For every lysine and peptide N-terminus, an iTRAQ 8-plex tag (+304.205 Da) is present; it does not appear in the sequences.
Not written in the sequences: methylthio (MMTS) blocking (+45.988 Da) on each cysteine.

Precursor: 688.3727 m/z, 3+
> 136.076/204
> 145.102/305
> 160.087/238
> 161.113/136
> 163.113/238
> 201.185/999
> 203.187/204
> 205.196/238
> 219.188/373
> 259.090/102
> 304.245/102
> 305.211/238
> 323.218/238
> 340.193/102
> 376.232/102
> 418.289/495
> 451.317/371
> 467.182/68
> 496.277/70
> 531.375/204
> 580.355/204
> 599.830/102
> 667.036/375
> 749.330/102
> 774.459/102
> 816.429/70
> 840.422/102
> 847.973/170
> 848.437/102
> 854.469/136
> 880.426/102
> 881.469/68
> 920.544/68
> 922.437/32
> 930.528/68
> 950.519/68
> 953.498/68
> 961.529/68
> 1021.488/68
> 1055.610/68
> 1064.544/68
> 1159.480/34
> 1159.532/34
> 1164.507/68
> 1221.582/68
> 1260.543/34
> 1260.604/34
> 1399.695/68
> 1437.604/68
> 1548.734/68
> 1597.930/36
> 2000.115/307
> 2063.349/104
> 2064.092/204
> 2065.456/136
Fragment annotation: 451.317 y1 +K | 580.355 y2 +E | 418.289 b1 +I | 531.375 b2 +L | 774.459 b4 +NE | 667.036 parent-CH4SO 3+ | 136.076 immonium Y | 305.211 intact tag
Sequence: ILNEM[Oxidation]RDQYEK - 99%
Molecular formula: C75[13C]14H147N23[15N]2O28S
Calculated mass: 2062.0978 Da
Precursor mass error: -0.8 ppm
Explained intensity: 26%
Neutral mass: 2062.096 Da

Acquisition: The sample derives from Homo sapiens. Recorded for this sample: strain: Calu-3; material: cells. Proteins were subjected to digestion with trypsin. MS instrument: TripleTOF 5600.